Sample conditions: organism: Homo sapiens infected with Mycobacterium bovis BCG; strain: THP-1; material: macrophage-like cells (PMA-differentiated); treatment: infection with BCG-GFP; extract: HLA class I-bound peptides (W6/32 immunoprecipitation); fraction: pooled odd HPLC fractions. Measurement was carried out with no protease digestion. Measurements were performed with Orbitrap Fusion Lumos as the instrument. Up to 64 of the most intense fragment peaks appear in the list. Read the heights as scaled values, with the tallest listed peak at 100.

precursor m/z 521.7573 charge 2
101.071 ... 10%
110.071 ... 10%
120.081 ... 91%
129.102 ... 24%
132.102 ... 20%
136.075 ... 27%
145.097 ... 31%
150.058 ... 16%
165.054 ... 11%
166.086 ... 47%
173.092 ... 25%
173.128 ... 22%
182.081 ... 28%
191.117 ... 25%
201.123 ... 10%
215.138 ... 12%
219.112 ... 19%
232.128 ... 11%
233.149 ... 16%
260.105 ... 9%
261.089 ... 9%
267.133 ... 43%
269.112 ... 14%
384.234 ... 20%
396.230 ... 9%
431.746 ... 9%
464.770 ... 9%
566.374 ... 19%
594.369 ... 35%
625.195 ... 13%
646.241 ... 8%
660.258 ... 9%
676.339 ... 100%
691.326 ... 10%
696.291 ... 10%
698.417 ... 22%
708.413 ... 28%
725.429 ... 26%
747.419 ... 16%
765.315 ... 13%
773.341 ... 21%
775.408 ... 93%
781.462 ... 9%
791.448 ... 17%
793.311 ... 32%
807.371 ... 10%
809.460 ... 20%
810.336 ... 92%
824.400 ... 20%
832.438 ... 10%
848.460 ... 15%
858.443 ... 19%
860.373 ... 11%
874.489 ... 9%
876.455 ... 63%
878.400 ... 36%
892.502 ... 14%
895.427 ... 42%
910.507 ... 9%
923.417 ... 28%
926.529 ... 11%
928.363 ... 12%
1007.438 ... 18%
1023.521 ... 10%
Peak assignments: y1 +M = 150.058, y7 = 824.400, y8 +A = 895.427, b2 +FA = 219.112, y2-H2O = 260.105, y2-NH3 = 261.089, y6-NH3 = 676.339, y7-NH3 = 807.371, y8-NH3 = 878.400, a2 = 191.117, immonium Q = 101.071, immonium F = 120.081
First choice: FAMKSVTQM [90%]
Mods: none; Theoretical neutral mass: 1041.4987 Da; Mass error: +1.3 ppm; Backbone bonds with an ion: 3 of 8; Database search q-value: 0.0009; Protein: Cytochrome P450 20A1 (CYP20A1, Q6UW02); Order not fixed by the main ion series: M3-Q8